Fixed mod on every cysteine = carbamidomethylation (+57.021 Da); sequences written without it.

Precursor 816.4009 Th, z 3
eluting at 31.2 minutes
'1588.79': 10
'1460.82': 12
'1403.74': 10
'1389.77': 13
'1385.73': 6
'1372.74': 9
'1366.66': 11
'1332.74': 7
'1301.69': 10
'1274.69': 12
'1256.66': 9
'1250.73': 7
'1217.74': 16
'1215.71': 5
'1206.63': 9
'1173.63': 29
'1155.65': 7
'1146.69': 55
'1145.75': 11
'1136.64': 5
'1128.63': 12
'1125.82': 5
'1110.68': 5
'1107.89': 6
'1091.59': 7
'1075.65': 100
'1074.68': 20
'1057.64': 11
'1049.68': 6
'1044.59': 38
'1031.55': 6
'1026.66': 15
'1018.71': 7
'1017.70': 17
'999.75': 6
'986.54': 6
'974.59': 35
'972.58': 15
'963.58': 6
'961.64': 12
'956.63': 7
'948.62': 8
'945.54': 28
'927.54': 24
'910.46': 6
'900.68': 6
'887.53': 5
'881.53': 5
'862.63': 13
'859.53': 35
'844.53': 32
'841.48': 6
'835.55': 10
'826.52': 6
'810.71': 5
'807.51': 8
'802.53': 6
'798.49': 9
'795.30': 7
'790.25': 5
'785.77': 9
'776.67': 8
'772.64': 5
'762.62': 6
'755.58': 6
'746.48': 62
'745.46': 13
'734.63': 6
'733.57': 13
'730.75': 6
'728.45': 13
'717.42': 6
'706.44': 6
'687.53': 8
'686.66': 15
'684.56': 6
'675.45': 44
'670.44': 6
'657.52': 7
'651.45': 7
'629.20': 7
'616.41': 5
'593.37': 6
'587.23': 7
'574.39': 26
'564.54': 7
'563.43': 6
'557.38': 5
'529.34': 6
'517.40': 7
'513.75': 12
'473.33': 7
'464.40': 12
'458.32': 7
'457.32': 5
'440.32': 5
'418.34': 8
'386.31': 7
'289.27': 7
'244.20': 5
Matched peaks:
289.27: y2+
418.34: y3+
440.32: b4-H2O+
458.32: b4+
473.33: b9++
517.40: y4+
557.38: y5-NH3+
574.39: y5+
616.41: b6+
651.45: b12++
657.52: y6-H2O+
675.45: y6+
717.42: a7+
745.46: b7+
746.48: y7+
802.53: y15++
826.52: b8-H2O+
841.48: y8-H2O+
844.53: b8+
859.53: y8+
927.54: b9-H2O+
945.54: b9+
956.63: y9-H2O+
974.59: y9+
1026.66: b10-H2O+
1044.59: b10+
1057.64: y10-H2O+
1075.65: y10+
1146.69: y11+
1155.65: b11-H2O+
1173.63: b11+
1274.69: y12+
1301.69: b12+
1372.74: b13+
1385.73: y13-H2O+
1403.74: y13+
1588.79: b15+
Suggested sequence: KAEETGEVTVEQATDIATGVENR
Reliability: secure, 99%
Could also be: none
Modified residues: none
Chemical formula: C100H167N29O42
Monoisotopic mass: 2446.1823 Da
Intensity explained: 58%
Precursor neutral mass: 2446.181 Da

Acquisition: Conditions of this sample: run type: fraction series; organism: Candidatus Nanohaloarchaeum antarcticus with Halorubrum lacusprofundi (enrichment co-culture); material: cells (whole cell protein extract); extract: SDS-PAGE gel slice, in-gel trypsin digest; fraction: gel slice 52-95 kDa. The proteins had been digested by trypsin. Instrument for these spectra: Orbitrap Fusion Lumos. MS2 resolution: low (0.5 m/z tolerance).